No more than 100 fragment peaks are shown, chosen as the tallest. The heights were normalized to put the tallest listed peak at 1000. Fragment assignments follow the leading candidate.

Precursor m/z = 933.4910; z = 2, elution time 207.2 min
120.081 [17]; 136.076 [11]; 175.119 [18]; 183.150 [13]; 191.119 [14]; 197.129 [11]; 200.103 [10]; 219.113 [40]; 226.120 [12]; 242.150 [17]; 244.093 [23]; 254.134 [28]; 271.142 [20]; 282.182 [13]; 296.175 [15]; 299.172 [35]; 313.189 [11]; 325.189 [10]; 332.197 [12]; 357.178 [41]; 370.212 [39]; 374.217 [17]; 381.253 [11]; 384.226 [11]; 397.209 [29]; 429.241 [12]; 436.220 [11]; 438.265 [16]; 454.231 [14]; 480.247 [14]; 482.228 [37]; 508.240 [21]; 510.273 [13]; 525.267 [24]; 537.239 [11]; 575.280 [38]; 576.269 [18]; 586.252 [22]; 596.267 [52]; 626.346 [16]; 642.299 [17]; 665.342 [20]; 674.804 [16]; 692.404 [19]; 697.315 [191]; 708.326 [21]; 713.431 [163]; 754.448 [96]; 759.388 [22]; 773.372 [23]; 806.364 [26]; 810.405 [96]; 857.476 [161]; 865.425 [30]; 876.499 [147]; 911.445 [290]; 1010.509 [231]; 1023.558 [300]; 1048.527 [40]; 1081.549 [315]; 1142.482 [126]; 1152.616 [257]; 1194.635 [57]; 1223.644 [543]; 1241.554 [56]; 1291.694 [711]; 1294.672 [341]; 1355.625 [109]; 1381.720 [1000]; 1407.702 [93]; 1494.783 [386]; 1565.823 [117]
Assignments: 120.081 [immonium F], 136.076 [immonium Y], 191.119 [a2], 219.113 [b2], 282.182 [internal PIA], 313.189 [internal AIQ], 332.197 [b3], 357.178 [internal IQD], 381.253 [internal PIAV], 397.209 [internal DPIA], 454.231 [internal IQDP], 482.228 [y4], 575.280 [b5], 596.267 [y5], 697.315 [y6], 759.388 [y14-NH3++], 810.405 [y7], 911.445 [y8], 1010.509 [y9], 1081.549 [y10], 1152.616 [b11-NH3], 1194.635 [y11], 1291.694 [y12]
Possible identities:
- FAIQDPIAVTITNYGDK (99%)
PTMs: none | Molecular formula: C85H132N20O27 | Backbone bonds with an ion: 11 of 16 | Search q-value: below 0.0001 | Protein: glutamine--tRNA ligase (BN1205_007070, B6KTZ0) | Residues: 589-605 | Species: Toxoplasma gondii | Residues whose order the peaks leave open: F1-A2, Q4-D5, Y14-K17
Looks chimeric with: VAQALSAAEFYPQILSR, 2+, precursor 932.51. Ions: 175.119 [y1], 299.172 [b3], 713.431 [y6], 876.499 [y7], 1023.558 [y8], 1223.644 [y10], 1294.672 [y11], 1565.823 [y14]

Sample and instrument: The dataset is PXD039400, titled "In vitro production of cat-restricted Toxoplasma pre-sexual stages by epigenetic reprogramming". Species in the dataset: Homo sapiens and Toxoplasma gondii RH. Recorded for this sample: strain: RH AP2XII-1 mAID / AP2XI-2 mAID; material: infected human foreskin fibroblast cells; genotype: AP2XII-1 and AP2XI-2 conditional double knockdown (auxin-inducible degron); treatment: indole-3-acetic acid (AP2 depletion); time: 48 h; medium: DMEM with 10% fetal bovine serum. The proteins underwent trypsin digestion. These spectra were measured on Q Exactive HF.